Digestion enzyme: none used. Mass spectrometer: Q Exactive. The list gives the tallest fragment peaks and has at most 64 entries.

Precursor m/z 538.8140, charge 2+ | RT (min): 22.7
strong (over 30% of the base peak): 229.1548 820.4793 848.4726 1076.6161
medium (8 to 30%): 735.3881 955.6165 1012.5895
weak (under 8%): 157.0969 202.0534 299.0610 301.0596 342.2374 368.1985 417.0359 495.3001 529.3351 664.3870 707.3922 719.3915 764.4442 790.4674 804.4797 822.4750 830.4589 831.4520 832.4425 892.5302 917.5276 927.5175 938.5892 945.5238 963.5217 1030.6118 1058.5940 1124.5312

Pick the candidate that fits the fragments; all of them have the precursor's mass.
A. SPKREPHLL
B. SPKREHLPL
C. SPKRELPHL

Option B. Matched b and y ions: 5 for A, 9 for B and 4 for C.

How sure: confident
Peak labels: [(157.0969, "a2"), (229.1548, "y2"), (342.2374, "y3"), (368.1985, "b6++"), (495.3001, "y8++"), (707.3922, "a6"), (735.3881, "b6"), (764.4442, "y6"), (820.4793, "a7"), (830.4589, "b7-H2O"), (831.4520, "b7-NH3"), (848.4726, "b7"), (892.5302, "y7"), (917.5276, "a8"), (927.5175, "b8-H2O"), (945.5238, "b8"), (1076.6161, "precursor")]